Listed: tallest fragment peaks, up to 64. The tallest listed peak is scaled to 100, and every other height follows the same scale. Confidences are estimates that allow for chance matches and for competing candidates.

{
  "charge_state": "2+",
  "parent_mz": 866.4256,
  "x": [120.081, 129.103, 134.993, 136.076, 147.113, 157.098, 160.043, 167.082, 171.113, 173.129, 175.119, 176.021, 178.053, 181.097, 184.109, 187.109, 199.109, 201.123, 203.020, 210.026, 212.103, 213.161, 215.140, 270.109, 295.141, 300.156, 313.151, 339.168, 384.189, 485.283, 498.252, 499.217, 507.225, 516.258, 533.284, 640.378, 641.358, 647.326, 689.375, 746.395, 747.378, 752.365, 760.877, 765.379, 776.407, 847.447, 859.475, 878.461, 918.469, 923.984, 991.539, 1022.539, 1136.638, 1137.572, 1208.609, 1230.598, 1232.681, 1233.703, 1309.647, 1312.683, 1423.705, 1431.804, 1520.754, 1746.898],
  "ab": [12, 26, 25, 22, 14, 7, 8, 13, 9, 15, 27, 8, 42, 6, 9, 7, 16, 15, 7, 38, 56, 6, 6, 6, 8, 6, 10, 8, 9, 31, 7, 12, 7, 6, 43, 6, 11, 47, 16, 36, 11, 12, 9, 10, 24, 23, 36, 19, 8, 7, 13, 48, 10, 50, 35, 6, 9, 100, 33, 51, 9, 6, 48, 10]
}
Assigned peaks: immonium F 120.081; immonium Y 136.076; y1 175.119; a2 184.109; b2 212.103; internal-LV 213.161; internal-PNT-H2O 295.141; internal-PNT 313.151; internal-PNTA 384.189; internal-PNTAD 499.217; b5-NH3 507.225; y4-NH3 516.258; y4 533.284; y5 647.326; y6 746.395; y13-NH3 2+ 752.365; y13 2+ 760.877; y7 859.475; y8 1022.539; y9 1137.572; y10 1208.609; y11 1309.647; y12 1423.705; y13 1520.754
Putative peptide: PNPNTADYLVNPNFR, 0.99
Mods: none; Elemental formula: C77H114N22O24; Calculated mass: 1730.8376 Da; Error: -0.6 ppm; Explained intensity: 47%; Bonds covered: 11 of 14; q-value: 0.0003; Species: Saccharomyces cerevisiae; Neutral mass: 1730.837 Da

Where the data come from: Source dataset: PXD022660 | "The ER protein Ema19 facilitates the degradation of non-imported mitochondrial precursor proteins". The study covers Chlamydomonas reinhardtii and Saccharomyces cerevisiae. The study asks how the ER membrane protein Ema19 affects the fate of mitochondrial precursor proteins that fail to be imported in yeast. Experimental condition: material: cell lysate; medium: full medium with 2% glucose; extract: GFP-Trap co-immunoprecipitation, on-bead tryptic digest. Proteolysis was carried out with trypsin. Instrument used: Q Exactive HF. Where isotope peaks gave a fragment's charge, it was converted to its singly charged m/z.